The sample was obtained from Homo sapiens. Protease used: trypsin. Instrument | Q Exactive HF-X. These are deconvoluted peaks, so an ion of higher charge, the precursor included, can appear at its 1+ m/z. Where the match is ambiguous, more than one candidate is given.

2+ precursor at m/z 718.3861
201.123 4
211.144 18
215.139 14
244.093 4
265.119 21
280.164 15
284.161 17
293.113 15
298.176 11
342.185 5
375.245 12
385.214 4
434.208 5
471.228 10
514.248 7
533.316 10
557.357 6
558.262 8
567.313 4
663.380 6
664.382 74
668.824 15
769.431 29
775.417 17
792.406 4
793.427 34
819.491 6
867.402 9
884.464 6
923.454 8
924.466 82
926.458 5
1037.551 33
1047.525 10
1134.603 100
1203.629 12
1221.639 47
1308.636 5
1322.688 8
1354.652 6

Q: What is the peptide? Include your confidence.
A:
1. ITSPLMEPSSIEK[Label:2H(4)] - firm

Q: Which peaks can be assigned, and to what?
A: 201.12 [SI internal]; 211.14 [PL internal]; 215.14 [b2]; 280.16 [SPL-H2O internal]; 284.16 [b3-H2O]; 298.18 [SPL internal]; 342.19 [PLM internal]; 471.23 [PLME internal]; 514.25 [PSSIE internal]; 664.38 [y6]; 775.42 [y7-H2O]; 793.43 [y7]; 924.47 [y8]; 1037.55 [y9]; 1134.60 [y10]; 1203.63 [y11-H2O]; 1221.64 [y11]; 1322.69 [y12]